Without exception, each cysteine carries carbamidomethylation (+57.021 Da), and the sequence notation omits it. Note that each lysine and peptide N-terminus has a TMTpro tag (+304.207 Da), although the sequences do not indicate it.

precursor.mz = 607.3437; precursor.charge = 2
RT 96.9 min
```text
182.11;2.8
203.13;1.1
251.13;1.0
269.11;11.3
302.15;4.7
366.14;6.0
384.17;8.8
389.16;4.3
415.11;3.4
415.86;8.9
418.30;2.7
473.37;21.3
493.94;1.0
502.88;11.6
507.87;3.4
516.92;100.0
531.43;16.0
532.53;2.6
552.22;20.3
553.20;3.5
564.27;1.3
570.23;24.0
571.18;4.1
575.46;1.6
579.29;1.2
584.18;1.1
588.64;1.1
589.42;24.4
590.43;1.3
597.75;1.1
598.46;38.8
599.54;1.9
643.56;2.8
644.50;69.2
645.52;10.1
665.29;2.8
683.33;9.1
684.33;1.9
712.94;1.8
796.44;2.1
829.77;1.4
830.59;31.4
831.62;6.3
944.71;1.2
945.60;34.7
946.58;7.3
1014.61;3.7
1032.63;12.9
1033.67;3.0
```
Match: LIIWDSY
Match confidence: 99%
Modified residues: only the fixed ones
Error: +1.1 ppm
Explained intensity: 62%
Bonds covered: 6 of 6
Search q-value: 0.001
Precursor neutral mass: 1212.673 Da
Termini: one end was not made by the enzyme
Assignments:
```text
182.11;2.8 <y1>
203.13;1.1 <?>
251.13;1.0 <?>
269.11;11.3 <y2>
302.15;4.7 <?>
366.14;6.0 <y3-18>
384.17;8.8 <y3>
389.16;4.3 <?>
415.11;3.4 <?>
415.86;8.9 <?>
418.30;2.7 <b1>
473.37;21.3 <?>
493.94;1.0 <?>
502.88;11.6 <?>
507.87;3.4 <?>
516.92;100.0 <?>
531.43;16.0 <b2>
532.53;2.6 <b2 13C>
552.22;20.3 <y4-18>
553.20;3.5 <y4-18 13C>
564.27;1.3 <?>
570.23;24.0 <y4>
571.18;4.1 <y4 13C>
575.46;1.6 <?>
579.29;1.2 <?>
584.18;1.1 <?>
588.64;1.1 <?>
589.42;24.4 <?>
590.43;1.3 <?>
597.75;1.1 <?>
598.46;38.8 <precursor-18^2>
599.54;1.9 <?>
643.56;2.8 <?>
644.50;69.2 <b3>
645.52;10.1 <b3 13C>
665.29;2.8 <y5-18>
683.33;9.1 <y5>
684.33;1.9 <y5 13C>
712.94;1.8 <?>
796.44;2.1 <y6>
829.77;1.4 <?>
830.59;31.4 <b4>
831.62;6.3 <b4 13C>
944.71;1.2 <?>
945.60;34.7 <b5>
946.58;7.3 <b5 13C>
1014.61;3.7 <b6-18>
1032.63;12.9 <b6>
1033.67;3.0 <b6 13C>
```

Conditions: The sample was obtained from Homo sapiens. The proteins were cleaved with trypsin. Instrument and fragmentation method: Orbitrap Eclipse, CID. Fragments were measured at unit resolution, so match them within 0.5 m/z.